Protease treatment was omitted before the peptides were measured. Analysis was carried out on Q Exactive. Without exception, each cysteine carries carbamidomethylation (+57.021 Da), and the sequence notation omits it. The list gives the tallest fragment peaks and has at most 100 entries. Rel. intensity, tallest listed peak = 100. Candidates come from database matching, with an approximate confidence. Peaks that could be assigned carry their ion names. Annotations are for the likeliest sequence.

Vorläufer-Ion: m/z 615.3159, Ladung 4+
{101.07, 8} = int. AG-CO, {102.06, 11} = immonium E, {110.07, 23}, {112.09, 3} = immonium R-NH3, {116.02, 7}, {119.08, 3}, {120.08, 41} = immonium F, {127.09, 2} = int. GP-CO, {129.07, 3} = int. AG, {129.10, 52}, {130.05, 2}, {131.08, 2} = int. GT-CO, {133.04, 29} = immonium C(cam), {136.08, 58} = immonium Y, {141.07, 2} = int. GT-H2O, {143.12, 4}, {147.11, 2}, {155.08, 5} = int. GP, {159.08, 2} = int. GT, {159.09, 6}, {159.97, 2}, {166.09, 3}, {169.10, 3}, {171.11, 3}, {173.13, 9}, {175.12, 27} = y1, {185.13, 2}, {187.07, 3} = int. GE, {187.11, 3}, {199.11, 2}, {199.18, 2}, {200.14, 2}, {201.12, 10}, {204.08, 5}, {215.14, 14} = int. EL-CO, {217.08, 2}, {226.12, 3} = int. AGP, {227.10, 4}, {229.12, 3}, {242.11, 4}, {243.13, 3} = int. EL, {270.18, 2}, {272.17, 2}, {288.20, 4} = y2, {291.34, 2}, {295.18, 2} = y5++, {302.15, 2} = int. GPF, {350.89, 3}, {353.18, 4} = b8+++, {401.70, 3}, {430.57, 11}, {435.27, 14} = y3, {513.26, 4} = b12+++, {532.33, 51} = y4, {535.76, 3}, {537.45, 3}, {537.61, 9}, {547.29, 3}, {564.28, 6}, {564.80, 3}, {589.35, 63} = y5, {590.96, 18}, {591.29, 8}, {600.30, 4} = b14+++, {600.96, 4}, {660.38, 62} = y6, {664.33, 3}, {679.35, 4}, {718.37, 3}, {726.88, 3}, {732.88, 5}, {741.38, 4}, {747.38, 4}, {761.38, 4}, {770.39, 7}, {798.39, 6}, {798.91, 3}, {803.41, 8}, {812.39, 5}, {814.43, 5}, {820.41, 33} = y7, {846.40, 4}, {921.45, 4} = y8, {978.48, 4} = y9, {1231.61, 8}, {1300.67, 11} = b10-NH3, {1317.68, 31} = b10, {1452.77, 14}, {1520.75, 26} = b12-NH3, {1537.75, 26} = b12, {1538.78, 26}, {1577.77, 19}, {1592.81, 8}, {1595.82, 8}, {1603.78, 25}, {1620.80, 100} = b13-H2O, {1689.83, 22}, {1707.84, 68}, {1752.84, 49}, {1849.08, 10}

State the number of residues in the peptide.
20 residues in total.

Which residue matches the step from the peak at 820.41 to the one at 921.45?
The gap comes to 101.04. The residue that fits is threonine (T), residue mass 101.05.

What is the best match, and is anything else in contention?
1. KRRCNRGELFYGTCAGPFLR (near certain, 99%)

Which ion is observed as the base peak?
The peak at m/z 1620.80 belongs to b13-H2O, i.e. the first 13 residues (KRRCNRGELFYGT), charge 1+ after loss of water.